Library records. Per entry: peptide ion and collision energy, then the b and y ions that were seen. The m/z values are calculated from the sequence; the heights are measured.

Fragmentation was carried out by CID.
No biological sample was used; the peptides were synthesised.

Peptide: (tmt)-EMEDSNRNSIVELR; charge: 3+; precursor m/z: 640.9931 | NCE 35
BEGIN PEAKS
- m/z=288.203, I=27 y2
- m/z=359.213, I=2 b1
- m/z=417.246, I=1 y3
- m/z=490.253, I=2 b2
- m/z=516.314, I=4 y4
- m/z=546.253, I=4 b7++
- m/z=594.328, I=67 y10++
- m/z=603.275, I=3 b8++
- m/z=619.296, I=10 b3
- m/z=629.398, I=4 y5
- m/z=646.791, I=3 b9++
- m/z=651.842, I=4 y11++
- m/z=703.333, I=7 b10++
- m/z=716.430, I=4 y6
- m/z=734.323, I=37 b4
- m/z=752.867, I=14 b11++
- m/z=781.883, I=5 y13++
- m/z=817.388, I=100 b12++
- m/z=821.355, I=1 b5
- m/z=830.473, I=4 y7
- m/z=873.930, I=15 b13++
END PEAKS

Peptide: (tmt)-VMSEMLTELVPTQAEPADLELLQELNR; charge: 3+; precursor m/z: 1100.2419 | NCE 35
BEGIN PEAKS
- m/z=402.246, I=2 y3
- m/z=460.279, I=2 b2
- m/z=531.289, I=6 y4
- m/z=659.347, I=10 y5
- m/z=676.354, I=5 b4
- m/z=705.883, I=5 y12++
- m/z=770.404, I=2 y13++
- m/z=772.431, I=9 y6
- m/z=807.394, I=8 b5
- m/z=869.952, I=1 y15++
- m/z=885.515, I=7 y7
- m/z=920.478, I=6 b6
- m/z=969.002, I=81 y17++
- m/z=1014.558, I=6 y8
- m/z=1018.537, I=9 y18++
- m/z=1021.526, I=4 b7
- m/z=1127.642, I=3 y9
- m/z=1150.569, I=9 b8
- m/z=1190.124, I=1 y21++
- m/z=1242.669, I=3 y10
- m/z=1263.653, I=13 b9
- m/z=1362.721, I=100 b10
- m/z=1410.759, I=26 y12
- m/z=1420.223, I=1 y25++
- m/z=1539.801, I=8 y13
- m/z=1560.821, I=1 b12
- m/z=1610.838, I=4 y14
- m/z=1688.880, I=2 b13
- m/z=1759.917, I=2 b14
- m/z=1888.960, I=3 b15
- m/z=1936.997, I=15 y17
END PEAKS

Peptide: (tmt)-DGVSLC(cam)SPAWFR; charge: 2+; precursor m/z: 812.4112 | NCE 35
BEGIN PEAKS
- m/z=322.187, I=7 y2
- m/z=345.197, I=62 b1
- m/z=402.219, I=47 b2
- m/z=501.287, I=60 b3
- m/z=508.267, I=9 y3
- m/z=518.755, I=1 y8++
- m/z=562.271, I=2 y9++
- m/z=579.304, I=4 y4
- m/z=588.319, I=44 b4
- m/z=640.316, I=7 y11++
- m/z=676.357, I=38 y5
- m/z=701.403, I=34 b5
- m/z=763.389, I=43 y6
- m/z=861.434, I=43 b6
- m/z=923.419, I=49 y7
- m/z=948.466, I=52 b7
- m/z=1036.503, I=31 y8
- m/z=1045.519, I=2 b8
- m/z=1116.556, I=61 b9
- m/z=1123.535, I=100 y9
- m/z=1222.604, I=11 y10
- m/z=1279.625, I=83 y11
- m/z=1302.635, I=22 b10
- m/z=1449.703, I=22 b11
END PEAKS

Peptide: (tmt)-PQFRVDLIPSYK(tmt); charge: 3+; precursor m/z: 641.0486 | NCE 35
BEGIN PEAKS
- m/z=362.216, I=16 y4++
- m/z=376.276, I=15 y1
- m/z=379.729, I=9 b4++
- m/z=429.263, I=2 b5++
- m/z=455.282, I=4 b2
- m/z=486.777, I=100 b6++
- m/z=539.339, I=15 y2
- m/z=543.319, I=33 b7++
- m/z=582.347, I=3 y8++
- m/z=599.861, I=81 b8++
- m/z=602.350, I=7 b3
- m/z=626.371, I=26 y3
- m/z=648.387, I=3 b9++
- m/z=660.398, I=2 y9++
- m/z=691.903, I=5 b10++
- m/z=723.424, I=93 y4
- m/z=733.932, I=3 y10++
- m/z=758.451, I=1 b4
- m/z=773.435, I=6 b11++
- m/z=797.961, I=3 y11++
- m/z=836.508, I=9 y5
- m/z=949.592, I=29 y6
- m/z=972.546, I=3 b6
- m/z=1064.619, I=1 y7
- m/z=1085.630, I=7 b7
- m/z=1198.715, I=14 b8
END PEAKS

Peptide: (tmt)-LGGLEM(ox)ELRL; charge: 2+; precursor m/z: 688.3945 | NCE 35
BEGIN PEAKS
- m/z=401.287, I=100 y3
- m/z=622.847, I=75 b9++
- m/z=699.424, I=50 b5
- m/z=975.502, I=100 b7
- m/z=1033.535, I=25 y9
END PEAKS

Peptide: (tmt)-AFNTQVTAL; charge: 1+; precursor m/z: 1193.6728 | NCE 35
BEGIN PEAKS
- m/z=448.276, I=6 b2
- m/z=562.319, I=14 b3
- m/z=663.366, I=17 b4
- m/z=791.425, I=88 b5
- m/z=890.493, I=100 b6
- m/z=991.541, I=74 b7
- m/z=1062.578, I=72 b8
END PEAKS

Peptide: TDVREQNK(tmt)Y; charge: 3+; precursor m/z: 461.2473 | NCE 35
BEGIN PEAKS
- m/z=182.081, I=14 y1
- m/z=217.082, I=14 b2
- m/z=316.150, I=2 b3
- m/z=327.195, I=1 y3++
- m/z=365.180, I=3 b6++
- m/z=391.224, I=3 y4++
- m/z=422.201, I=7 b7++
- m/z=472.251, I=3 b4
- m/z=533.796, I=13 y6++
- m/z=539.339, I=11 y2
- m/z=583.330, I=100 y7++
- m/z=601.294, I=95 b5
- m/z=640.843, I=14 y8++
- m/z=653.382, I=5 y3
- m/z=729.353, I=2 b6
END PEAKS

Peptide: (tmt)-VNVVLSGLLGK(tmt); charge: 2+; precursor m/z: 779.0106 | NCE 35
BEGIN PEAKS
- m/z=329.239, I=23 b1
- m/z=376.276, I=15 y1
- m/z=433.297, I=58 y2
- m/z=443.282, I=47 b2
- m/z=542.350, I=69 b3
- m/z=546.381, I=47 y3
- m/z=614.895, I=2 y10++
- m/z=641.418, I=90 b4
- m/z=659.465, I=17 y4
- m/z=716.487, I=59 y5
- m/z=754.502, I=70 b5
- m/z=803.519, I=89 y6
- m/z=841.534, I=36 b6
- m/z=898.556, I=27 b7
- m/z=916.603, I=100 y7
- m/z=1011.640, I=45 b8
- m/z=1015.671, I=76 y8
- m/z=1114.740, I=19 y9
- m/z=1124.724, I=36 b9
- m/z=1181.745, I=11 b10
- m/z=1228.783, I=54 y10
END PEAKS

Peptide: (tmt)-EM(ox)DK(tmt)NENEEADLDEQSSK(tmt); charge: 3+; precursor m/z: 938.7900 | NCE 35
BEGIN PEAKS
- m/z=359.213, I=6 b1
- m/z=376.276, I=6 y1
- m/z=463.308, I=12 y2
- m/z=550.340, I=29 y3
- m/z=611.313, I=12 y9++
- m/z=621.275, I=29 b3
- m/z=668.334, I=6 b7++
- m/z=678.398, I=29 y4
- m/z=732.856, I=18 b8++
- m/z=797.376, I=24 y12++
- m/z=807.441, I=71 y5
- m/z=832.896, I=24 b10++
- m/z=890.409, I=76 b11++
- m/z=922.468, I=29 y6
- m/z=946.951, I=12 b12++
- m/z=1004.464, I=94 b13++
- m/z=1035.552, I=76 y7
- m/z=1068.986, I=24 b14++
- m/z=1097.547, I=100 y15++
- m/z=1133.015, I=12 b15++
- m/z=1150.579, I=24 y8
- m/z=1176.531, I=6 b16++
- m/z=1220.047, I=6 b17++
- m/z=1221.616, I=29 y9
- m/z=1228.579, I=6 y17++
- m/z=1350.659, I=12 y10
- m/z=1593.744, I=6 y12
END PEAKS

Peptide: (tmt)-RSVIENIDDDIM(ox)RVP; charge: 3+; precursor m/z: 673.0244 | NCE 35
BEGIN PEAKS
- m/z=286.690, I=1 b3++
- m/z=343.232, I=3 b4++
- m/z=371.240, I=3 y3
- m/z=407.753, I=18 b5++
- m/z=464.774, I=29 b6++
- m/z=473.303, I=2 b2
- m/z=518.276, I=5 y4
- m/z=521.316, I=23 b7++
- m/z=572.372, I=7 b3
- m/z=578.830, I=91 b8++
- m/z=602.287, I=22 y10++
- m/z=631.360, I=25 y5
- m/z=636.343, I=77 b9++
- m/z=666.809, I=2 y11++
- m/z=685.456, I=7 b4
- m/z=693.857, I=100 b10++
- m/z=746.387, I=17 y6
- m/z=750.399, I=14 b11++
- m/z=814.498, I=3 b5
- m/z=816.401, I=1 y14++
- m/z=823.917, I=6 b12++
- m/z=861.413, I=23 y7
- m/z=901.967, I=6 b13++
- m/z=928.541, I=8 b6
- m/z=951.501, I=23 b14++
- m/z=976.440, I=12 y8
- m/z=1041.625, I=1 b7
- m/z=1089.525, I=2 y9
- m/z=1203.567, I=3 y10
END PEAKS

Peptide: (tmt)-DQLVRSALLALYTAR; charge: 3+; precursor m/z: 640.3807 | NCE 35
BEGIN PEAKS
- m/z=345.197, I=29 b1
- m/z=347.204, I=3 y3
- m/z=421.258, I=21 b5++
- m/z=464.774, I=6 b6++
- m/z=473.256, I=9 b2
- m/z=496.300, I=1 y9++
- m/z=500.293, I=8 b7++
- m/z=510.267, I=15 y4
- m/z=539.816, I=2 y10++
- m/z=556.835, I=12 b8++
- m/z=586.340, I=18 b3
- m/z=613.377, I=23 b9++
- m/z=617.867, I=7 y11++
- m/z=623.351, I=19 y5
- m/z=648.896, I=42 b10++
- m/z=667.401, I=100 y12++
- m/z=685.408, I=13 b4
- m/z=694.388, I=26 y6
- m/z=705.438, I=36 b11++
- m/z=723.943, I=6 y13++
- m/z=786.969, I=28 b12++
- m/z=787.972, I=97 y14++
- m/z=807.472, I=18 y7
- m/z=837.493, I=21 b13++
- m/z=841.509, I=1 b5
- m/z=873.012, I=15 b14++
- m/z=920.556, I=8 y8
- m/z=991.594, I=7 y9
- m/z=1078.625, I=11 y10
- m/z=1112.662, I=1 b8
- m/z=1333.795, I=2 y12
END PEAKS

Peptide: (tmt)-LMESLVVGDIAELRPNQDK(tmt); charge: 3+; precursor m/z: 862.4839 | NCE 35
BEGIN PEAKS
- m/z=343.254, I=11 b1
- m/z=376.276, I=49 y1
- m/z=415.732, I=3 y5++
- m/z=474.295, I=9 b2
- m/z=491.303, I=3 y2
- m/z=493.783, I=3 y6++
- m/z=550.325, I=46 y7++
- m/z=603.337, I=20 b3
- m/z=614.846, I=3 y8++
- m/z=619.361, I=5 y3
- m/z=650.365, I=6 y9++
- m/z=690.369, I=14 b4
- m/z=706.907, I=100 y10++
- m/z=733.404, I=4 y4
- m/z=764.420, I=8 y11++
- m/z=792.931, I=23 y12++
- m/z=803.453, I=21 b5
- m/z=830.457, I=52 y5
- m/z=842.465, I=21 y13++
- m/z=878.497, I=11 b14++
- m/z=891.999, I=19 y14++
- m/z=902.522, I=28 b6
- m/z=927.024, I=2 b15++
- m/z=948.541, I=12 y15++
- m/z=984.045, I=5 b16++
- m/z=986.558, I=3 y6
- m/z=992.057, I=17 y16++
- m/z=1001.590, I=21 b7
- m/z=1048.075, I=11 b17++
- m/z=1056.578, I=18 y17++
- m/z=1058.612, I=6 b8
- m/z=1099.642, I=5 y7
- m/z=1105.588, I=75 b18++
- m/z=1122.099, I=39 y18++
- m/z=1173.639, I=34 b9
- m/z=1228.685, I=3 y8
- m/z=1286.723, I=4 b10
- m/z=1299.722, I=3 y9
- m/z=1357.760, I=3 b11
- m/z=1412.806, I=3 y10
- m/z=1486.802, I=6 b12
- m/z=1527.833, I=1 y11
- m/z=1584.854, I=3 y12
- m/z=1599.886, I=1 b13
- m/z=1683.923, I=2 y13
- m/z=1755.988, I=1 b14
END PEAKS

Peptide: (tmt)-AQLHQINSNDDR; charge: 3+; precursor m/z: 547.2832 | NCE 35
BEGIN PEAKS
- m/z=175.119, I=10 y1
- m/z=290.146, I=46 y2
- m/z=301.207, I=2 b1
- m/z=340.208, I=23 b4++
- m/z=404.237, I=63 b5++
- m/z=405.173, I=28 y3
- m/z=429.266, I=18 b2
- m/z=460.779, I=24 b6++
- m/z=481.220, I=2 y8++
- m/z=517.801, I=15 b7++
- m/z=519.216, I=5 y4
- m/z=542.350, I=3 b3
- m/z=561.317, I=3 b8++
- m/z=606.248, I=10 y5
- m/z=618.338, I=2 b9++
- m/z=675.852, I=100 b10++
- m/z=679.409, I=30 b4
- m/z=720.291, I=33 y6
- m/z=733.365, I=24 b11++
- m/z=807.467, I=4 b5
- m/z=833.375, I=27 y7
- m/z=920.552, I=4 b6
- m/z=961.433, I=10 y8
END PEAKS